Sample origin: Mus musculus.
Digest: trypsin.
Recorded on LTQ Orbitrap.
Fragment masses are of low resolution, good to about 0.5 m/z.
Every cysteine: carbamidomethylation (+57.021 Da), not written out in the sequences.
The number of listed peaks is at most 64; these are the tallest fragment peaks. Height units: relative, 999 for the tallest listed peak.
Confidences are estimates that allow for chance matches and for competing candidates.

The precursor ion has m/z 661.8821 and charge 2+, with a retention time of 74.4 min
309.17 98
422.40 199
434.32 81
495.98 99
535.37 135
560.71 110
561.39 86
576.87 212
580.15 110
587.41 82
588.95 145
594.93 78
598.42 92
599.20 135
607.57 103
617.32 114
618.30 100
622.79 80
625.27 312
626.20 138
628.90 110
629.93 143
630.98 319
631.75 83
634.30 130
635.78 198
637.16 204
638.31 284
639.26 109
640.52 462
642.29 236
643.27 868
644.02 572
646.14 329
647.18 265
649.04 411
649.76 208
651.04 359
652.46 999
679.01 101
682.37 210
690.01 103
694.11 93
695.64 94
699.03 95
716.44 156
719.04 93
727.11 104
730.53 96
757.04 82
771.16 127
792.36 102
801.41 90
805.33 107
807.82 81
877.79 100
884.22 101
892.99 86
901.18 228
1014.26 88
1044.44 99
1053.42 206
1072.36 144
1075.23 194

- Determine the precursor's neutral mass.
  1321.750 Da, from (m/z − 1.00728) × 2.

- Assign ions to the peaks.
  309.17 y2 +QR(+6) | 535.37 y4 +LL | 682.37 y5 +F | 1053.42 y8 +NEQ | 576.87 y9++ +V | 652.46 p-H2O++

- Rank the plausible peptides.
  {"GIVNEQFLLQR(+6)": 0.99}

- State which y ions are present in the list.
  y2, y4, y5, y8 and y9.